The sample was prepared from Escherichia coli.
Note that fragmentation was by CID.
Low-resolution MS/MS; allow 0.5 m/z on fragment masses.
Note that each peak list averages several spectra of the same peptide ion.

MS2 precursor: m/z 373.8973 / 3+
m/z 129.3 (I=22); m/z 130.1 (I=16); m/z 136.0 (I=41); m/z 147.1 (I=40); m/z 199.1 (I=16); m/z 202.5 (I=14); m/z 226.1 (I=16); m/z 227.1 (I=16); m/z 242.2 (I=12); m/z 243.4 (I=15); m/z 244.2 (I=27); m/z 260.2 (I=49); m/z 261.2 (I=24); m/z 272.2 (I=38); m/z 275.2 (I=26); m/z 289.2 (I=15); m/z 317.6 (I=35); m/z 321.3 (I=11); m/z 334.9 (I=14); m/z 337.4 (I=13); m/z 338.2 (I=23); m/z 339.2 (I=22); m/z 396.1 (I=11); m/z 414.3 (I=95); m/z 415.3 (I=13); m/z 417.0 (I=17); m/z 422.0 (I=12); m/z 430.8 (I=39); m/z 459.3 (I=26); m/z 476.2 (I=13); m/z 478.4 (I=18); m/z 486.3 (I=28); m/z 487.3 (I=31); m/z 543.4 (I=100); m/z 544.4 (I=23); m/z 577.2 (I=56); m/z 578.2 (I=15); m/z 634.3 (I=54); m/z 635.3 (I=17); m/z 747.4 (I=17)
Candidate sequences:
  KDLGYGLLLK (firm)
Modifications: none
Intensity explained: 73%
Backbone bonds with an ion: 7 of 9
Assignments:
147.1 y1
260.2 y2
486.3 y4
543.4 y5
272.2 y5++
244.2 b2
414.3 b4
577.2 b5
289.2 b5++
634.3 b6
317.6 b6++
747.4 b7
430.8 b8++
487.3 b9++
242.2 y2-H2O
226.1 b2-H2O
227.1 b2-NH3
478.4 b9-H2O++
136.0 imm. Y
415.3 b4 isotope
544.4 y5 isotope
578.2 b5 isotope
635.3 b6 isotope